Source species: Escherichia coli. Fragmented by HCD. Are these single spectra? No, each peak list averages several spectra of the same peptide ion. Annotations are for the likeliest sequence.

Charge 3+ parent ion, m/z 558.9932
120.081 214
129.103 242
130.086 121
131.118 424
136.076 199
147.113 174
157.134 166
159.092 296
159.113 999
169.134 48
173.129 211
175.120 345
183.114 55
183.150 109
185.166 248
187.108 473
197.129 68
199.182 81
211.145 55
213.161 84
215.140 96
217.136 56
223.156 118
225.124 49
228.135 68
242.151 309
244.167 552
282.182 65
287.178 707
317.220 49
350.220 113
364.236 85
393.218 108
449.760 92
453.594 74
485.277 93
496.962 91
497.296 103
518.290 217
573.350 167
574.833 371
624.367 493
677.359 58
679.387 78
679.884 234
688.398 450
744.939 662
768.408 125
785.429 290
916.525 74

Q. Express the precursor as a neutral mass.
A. 1673.958 Da, which is the difference m/z − 1.00728 multiplied by 3.

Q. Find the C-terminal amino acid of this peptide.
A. Residue: arginine (R).

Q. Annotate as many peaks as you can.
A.
159.113: a2
287.178: y4^2
744.939: y12^2
624.367: y10^2
187.108: b2
574.833: y9^2
175.120: y1
242.151: internal LQ
785.429: y6
185.166: internal VL-CO
679.884: y11-NH3^2
518.290: y8^2
573.350: y4
768.408: y6-NH3
350.220: internal VLH
183.150: internal IP-CO
393.218: y6^2
497.296: y12^3 iso1
449.760: y7^2
496.962: y12^3
364.236: internal LHI
213.161: internal VL
679.387: y11-H2O^2
228.135: internal QV
282.182: b3-H2O
211.145: internal IP

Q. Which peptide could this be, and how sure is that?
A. SVLQVLHIPDERLR
Confidence: 99%
Also possible: none close